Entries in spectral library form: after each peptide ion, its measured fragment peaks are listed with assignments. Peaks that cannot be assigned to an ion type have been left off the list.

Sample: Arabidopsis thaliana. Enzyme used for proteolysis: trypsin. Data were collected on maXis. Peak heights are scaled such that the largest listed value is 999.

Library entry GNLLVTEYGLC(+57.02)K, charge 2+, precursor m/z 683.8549
[257.160, 124] (a3)
[285.155, 999] (b3)
[307.144, 133] (y2)
[370.245, 319] (a4)
[381.213, 110] (b4-17)
[398.241, 512] (b4)
[420.222, 80] (y3)
[477.246, 114] (y4)
[640.311, 235] (y5)
[646.335, 87] (y11-18^2)
[769.361, 163] (y6)
[870.403, 594] (y7)
[969.469, 541] (y8)
[1082.559, 249] (y9)
Confidence: confident, 99%